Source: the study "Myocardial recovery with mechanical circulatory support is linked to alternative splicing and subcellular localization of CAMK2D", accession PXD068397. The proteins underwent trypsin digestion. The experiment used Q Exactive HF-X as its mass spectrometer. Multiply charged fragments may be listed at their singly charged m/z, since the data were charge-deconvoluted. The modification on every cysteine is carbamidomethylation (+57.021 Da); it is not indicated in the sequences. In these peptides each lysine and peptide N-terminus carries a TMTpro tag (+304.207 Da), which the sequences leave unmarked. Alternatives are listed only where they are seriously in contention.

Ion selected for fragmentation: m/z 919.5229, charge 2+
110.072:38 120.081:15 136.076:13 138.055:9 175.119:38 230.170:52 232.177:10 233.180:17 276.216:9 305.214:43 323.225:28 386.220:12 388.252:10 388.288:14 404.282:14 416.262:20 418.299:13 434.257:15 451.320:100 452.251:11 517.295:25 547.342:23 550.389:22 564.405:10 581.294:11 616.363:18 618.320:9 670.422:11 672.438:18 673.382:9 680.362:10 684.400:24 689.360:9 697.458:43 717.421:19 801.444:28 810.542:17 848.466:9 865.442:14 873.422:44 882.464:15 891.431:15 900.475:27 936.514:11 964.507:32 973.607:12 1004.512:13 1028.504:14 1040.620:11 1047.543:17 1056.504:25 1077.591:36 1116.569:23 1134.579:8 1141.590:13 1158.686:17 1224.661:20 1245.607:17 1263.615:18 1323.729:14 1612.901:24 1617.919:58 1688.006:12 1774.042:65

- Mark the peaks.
  451.320 -> y1 +K | 550.389 -> y2 +V | 697.458 -> y3 +F | 810.542 -> y4 +I | 973.607 -> y5 +Y | 1158.686 -> y7 +GQ | 452.251 -> b1 +M[Oxidation] | 581.294 -> b2 +E | 680.362 -> b3 +V | 865.442 -> b5 +GQ | 1028.504 -> b6 +Y | 1141.590 -> b7 +I | 517.295 -> b2-CH4SO | 616.363 -> b3-CH4SO | 673.382 -> b4-CH4SO | 801.444 -> b5-CH4SO | 964.507 -> b6-CH4SO | 1077.591 -> b7-CH4SO | 1224.661 -> b8-CH4SO | 1323.729 -> b9-CH4SO | 120.081 -> imm F | 136.076 -> imm Y | 305.214 -> tag ion

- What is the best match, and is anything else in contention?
  1. M[Oxidation]EVGQYIFVK - high, 99%

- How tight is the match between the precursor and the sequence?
  Against the calculated m/z of 919.5225, the error is +0.4 ppm.